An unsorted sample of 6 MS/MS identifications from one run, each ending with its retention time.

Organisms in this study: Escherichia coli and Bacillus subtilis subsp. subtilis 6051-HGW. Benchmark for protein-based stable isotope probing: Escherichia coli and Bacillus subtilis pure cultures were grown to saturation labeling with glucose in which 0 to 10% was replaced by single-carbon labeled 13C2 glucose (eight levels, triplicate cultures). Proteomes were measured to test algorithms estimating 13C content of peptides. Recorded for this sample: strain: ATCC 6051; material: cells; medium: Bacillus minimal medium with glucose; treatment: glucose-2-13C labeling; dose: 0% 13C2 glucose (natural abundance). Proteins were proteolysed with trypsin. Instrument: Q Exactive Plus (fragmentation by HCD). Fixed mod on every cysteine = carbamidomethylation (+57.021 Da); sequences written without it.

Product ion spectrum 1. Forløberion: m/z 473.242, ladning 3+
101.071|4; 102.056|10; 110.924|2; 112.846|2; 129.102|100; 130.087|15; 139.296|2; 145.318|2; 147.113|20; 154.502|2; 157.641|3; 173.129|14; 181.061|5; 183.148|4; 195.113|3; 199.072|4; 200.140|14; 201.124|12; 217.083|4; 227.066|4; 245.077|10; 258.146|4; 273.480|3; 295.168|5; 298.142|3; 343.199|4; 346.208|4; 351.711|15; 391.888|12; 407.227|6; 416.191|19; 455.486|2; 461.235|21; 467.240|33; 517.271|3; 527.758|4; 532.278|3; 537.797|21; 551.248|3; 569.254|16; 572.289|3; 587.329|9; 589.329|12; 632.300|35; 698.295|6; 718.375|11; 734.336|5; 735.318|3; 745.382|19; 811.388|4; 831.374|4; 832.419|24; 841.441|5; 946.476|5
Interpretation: EDVKDELKDAQK
Certainty: confident
Peak identities:
129.102	y1-H2O
467.240	parent-H2O³⁺
461.235	y4
537.797	y9²⁺
147.113	y1
569.254	b5-H2O
130.087	y1-NH3
351.711	y6²⁺
589.329	y5
391.888	y10³⁺
102.056	a1
245.077	b2
587.329	y10²⁺
407.227	y7-H2O²⁺
698.295	b6-H2O
295.168	y5²⁺
946.476	y8
227.066	b2-H2O
346.208	y3
811.388	b7-H2O
343.199	y6-NH3²⁺
217.083	a2
101.071	Imm-Q
258.146	y2-NH3
527.758	b9-H2O²⁺
tR = 42.1 min

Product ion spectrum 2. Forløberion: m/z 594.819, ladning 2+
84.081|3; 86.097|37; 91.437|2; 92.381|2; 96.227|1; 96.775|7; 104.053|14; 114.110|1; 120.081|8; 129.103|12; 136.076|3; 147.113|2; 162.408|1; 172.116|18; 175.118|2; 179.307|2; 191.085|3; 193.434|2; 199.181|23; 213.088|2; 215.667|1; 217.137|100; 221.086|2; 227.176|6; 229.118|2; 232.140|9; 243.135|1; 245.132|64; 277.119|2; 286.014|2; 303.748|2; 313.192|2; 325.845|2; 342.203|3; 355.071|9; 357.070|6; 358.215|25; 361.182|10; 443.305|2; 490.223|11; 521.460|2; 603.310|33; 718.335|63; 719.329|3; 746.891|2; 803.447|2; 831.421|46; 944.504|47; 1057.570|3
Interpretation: MLLIDLEEGR
Certainty: confident
Peak identities:
217.137	a2
245.132	b2
718.335	y6
944.504	y8
831.421	y7
86.097	Imm-L/I
603.310	y5
358.215	b3
199.181	internal LL-CO
104.053	Imm-M
490.223	y4
361.182	y3
232.140	y2
227.176	internal LL
342.203	internal LID
175.118	y1
229.118	internal ID
243.135	internal LE
tR = 90.9 min

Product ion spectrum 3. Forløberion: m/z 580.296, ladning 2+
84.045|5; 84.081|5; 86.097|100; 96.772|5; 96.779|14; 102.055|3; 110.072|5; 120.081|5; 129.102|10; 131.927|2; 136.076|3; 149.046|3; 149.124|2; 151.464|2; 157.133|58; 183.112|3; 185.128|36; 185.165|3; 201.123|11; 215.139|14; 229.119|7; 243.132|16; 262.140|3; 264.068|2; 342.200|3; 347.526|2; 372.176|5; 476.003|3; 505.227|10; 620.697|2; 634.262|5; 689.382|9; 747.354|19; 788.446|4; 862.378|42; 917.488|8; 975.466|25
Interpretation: ALIDIENEDK
Certainty: confident
Peak identities:
86.097	Imm-L/I
157.133	a2
862.378	y7
185.128	b2
975.466	y8
747.354	y6
243.132	internal IE
215.139	internal IE-CO
201.123	internal ID-CO
505.227	y4
129.102	y1-H2O
229.119	internal ID
84.081	Imm-K-NH3
634.262	y5
84.045	Imm-E-H2O
102.055	Imm-E
262.140	y2
342.200	internal LID
tR = 66.4 min

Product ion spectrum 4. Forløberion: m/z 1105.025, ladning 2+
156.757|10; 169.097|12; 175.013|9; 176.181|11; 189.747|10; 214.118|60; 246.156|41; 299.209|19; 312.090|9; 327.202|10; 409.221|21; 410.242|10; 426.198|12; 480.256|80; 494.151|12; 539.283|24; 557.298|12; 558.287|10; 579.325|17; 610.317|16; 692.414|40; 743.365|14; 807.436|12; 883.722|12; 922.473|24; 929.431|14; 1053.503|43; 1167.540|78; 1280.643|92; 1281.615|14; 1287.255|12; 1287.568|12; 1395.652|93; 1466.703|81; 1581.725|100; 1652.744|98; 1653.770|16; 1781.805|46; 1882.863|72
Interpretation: AAALTEADADLNMDDIVAYAR
Certainty: confident
Peak identities:
1581.725	y14
1652.744	y15
1395.652	y12
1280.643	y11
1466.703	y13
480.256	y4
1167.540	y10
1882.863	y17
214.118	b3
1781.805	y16
1053.503	y9
246.156	y2
692.414	y6
539.283	b6-H2O
922.473	y8
409.221	y3
299.209	a4
579.325	y5
610.317	b7-H2O
929.431	b10
743.365	b8
807.436	y7
1287.568	b13
557.298	b6
327.202	b4
410.242	b5-H2O
tR = 100.2 min

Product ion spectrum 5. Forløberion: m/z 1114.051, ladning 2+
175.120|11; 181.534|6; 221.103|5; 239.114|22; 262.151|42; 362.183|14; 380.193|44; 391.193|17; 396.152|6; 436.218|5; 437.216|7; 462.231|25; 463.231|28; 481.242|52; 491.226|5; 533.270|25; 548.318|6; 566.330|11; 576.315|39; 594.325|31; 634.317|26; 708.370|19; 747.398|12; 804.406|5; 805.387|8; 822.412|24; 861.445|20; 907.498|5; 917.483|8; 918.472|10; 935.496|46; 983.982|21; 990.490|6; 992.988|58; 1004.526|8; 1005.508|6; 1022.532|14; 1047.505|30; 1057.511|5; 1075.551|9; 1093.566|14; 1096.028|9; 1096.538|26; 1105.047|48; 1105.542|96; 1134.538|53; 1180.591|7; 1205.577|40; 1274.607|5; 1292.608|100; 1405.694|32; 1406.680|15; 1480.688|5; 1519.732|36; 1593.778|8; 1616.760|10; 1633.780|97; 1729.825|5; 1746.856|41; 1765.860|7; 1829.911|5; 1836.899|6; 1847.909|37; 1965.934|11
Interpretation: LEHTINNLSASGENLTAAESR
Certainty: confident
Peak identities:
1292.608	y13
1633.780	y16
1105.542	parent-NH3²⁺
992.988	y19²⁺
1134.538	y11
481.242	b4
1105.047	parent-H2O²⁺
935.496	b8
380.193	b3
262.151	y2
1746.856	y17
1205.577	y12
576.315	b5-H2O
1847.909	y18
1519.732	y15
1405.694	y14
594.325	b5
1047.505	y10
463.231	b4-H2O
634.317	y6
462.231	y4
533.270	y5
822.412	b7
239.114	internal HT
983.982	y19-H2O²⁺
861.445	y8
708.370	b6
391.193	y3
1093.566	b10
1022.532	b9
362.183	b3-H2O
747.398	y7
566.330	a5
175.120	y1
1965.934	b19
918.472	b8-NH3
1616.760	y16-NH3
1075.551	b10-H2O
1004.526	b9-H2O
1593.778	b15
805.387	b7-NH3
917.483	b8-H2O
1180.591	b11
1765.860	b17
1005.508	b9-NH3
990.490	y9
1836.899	b18
1829.911	y18-H2O
1480.688	b14
907.498	a8
1729.825	y17-NH3
1057.511	y20²⁺
221.103	internal HT-H2O
804.406	b7-H2O
1274.607	y13-H2O
tR = 60.9 min

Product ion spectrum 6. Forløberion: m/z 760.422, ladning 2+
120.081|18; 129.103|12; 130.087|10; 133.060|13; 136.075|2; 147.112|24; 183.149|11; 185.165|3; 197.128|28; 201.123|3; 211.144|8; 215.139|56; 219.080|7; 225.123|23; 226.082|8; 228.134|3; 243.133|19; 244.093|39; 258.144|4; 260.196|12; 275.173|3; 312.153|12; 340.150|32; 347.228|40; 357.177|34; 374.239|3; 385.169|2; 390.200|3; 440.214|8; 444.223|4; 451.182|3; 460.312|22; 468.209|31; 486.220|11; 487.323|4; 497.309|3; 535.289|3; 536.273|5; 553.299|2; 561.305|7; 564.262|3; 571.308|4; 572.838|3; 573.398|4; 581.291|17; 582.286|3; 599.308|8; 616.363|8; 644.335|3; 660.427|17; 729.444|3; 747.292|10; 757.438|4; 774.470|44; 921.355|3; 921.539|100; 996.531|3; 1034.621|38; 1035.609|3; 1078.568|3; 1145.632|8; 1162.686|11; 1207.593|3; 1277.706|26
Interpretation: ELDQLFNSILSLK
Certainty: confident
Peak identities:
921.539	y8
215.139	a2
774.470	y7
347.228	y3
244.093	internal DQ
1034.621	y9
357.177	internal LDQ
340.150	b3-H2O
468.209	b4-H2O
1277.706	y11
147.112	y1
225.123	b2-H2O
460.312	y4
243.133	b2
120.081	Imm-F
660.427	y6
581.291	b5-H2O
260.196	y2
129.103	y1-H2O
1162.686	y10
486.220	b4
130.087	y1-NH3
599.308	b5
573.398	y5
757.438	y7-NH3
571.308	a5
201.123	internal SI
572.838	y10-H2O²⁺
tR = 117.9 min